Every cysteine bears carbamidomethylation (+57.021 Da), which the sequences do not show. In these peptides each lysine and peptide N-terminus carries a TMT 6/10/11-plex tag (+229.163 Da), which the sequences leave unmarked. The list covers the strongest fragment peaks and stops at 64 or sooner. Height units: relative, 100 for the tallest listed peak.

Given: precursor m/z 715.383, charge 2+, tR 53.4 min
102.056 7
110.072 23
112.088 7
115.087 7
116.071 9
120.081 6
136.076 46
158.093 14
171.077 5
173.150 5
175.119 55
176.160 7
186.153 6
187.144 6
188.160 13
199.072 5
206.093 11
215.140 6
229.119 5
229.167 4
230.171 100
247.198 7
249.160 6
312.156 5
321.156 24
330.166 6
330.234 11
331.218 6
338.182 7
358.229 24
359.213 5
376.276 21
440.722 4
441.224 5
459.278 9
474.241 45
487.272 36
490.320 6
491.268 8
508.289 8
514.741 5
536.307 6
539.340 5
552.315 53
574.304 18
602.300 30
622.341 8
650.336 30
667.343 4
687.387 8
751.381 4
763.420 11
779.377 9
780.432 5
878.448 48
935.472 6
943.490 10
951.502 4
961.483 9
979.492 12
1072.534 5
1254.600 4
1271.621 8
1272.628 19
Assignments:
175.119	y1 +R
338.182	y2 +Y
552.315	y4 +TL
667.343	y5 +D
780.432	y6 +L
943.490	y7 +Y
1072.534	y8 +E
358.229	b1 +Q
487.272	b2 +E
650.336	b3 +Y
763.420	b4 +L
878.448	b5 +D
979.492	b6 +T
158.093	y1-NH3
321.156	y2-NH3
961.483	b6-H2O
330.234	a1
459.278	a2
622.341	a3
951.502	a6
187.144	internal TL-CO
215.140	internal TL
229.119	internal LD
312.156	internal LDT-H2O
330.166	internal LDT
102.056	imm(E)
112.088	imm(R-NH3)
136.076	imm(Y)
230.171	whole tag
Proposed peptides: {"QEYLDTLYR": "99%"}
Share of listed intensity explained: 62% | Backbone bonds with an ion: 8 of 8 | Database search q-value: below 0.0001 | Source protein: Eukaryotic translation initiation factor 3 subunit E (Eif3e, P60229) | Location: 125-133 | Residues the ladder does not order: none

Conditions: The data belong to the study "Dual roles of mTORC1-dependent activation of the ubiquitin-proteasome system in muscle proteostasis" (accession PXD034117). Organism: Mus musculus. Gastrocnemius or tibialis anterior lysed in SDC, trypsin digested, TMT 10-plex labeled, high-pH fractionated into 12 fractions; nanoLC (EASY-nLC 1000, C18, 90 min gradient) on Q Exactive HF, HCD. Recorded for this sample: material: skeletal muscle. The proteins underwent trypsin digestion. The peptides were measured on Q Exactive HF.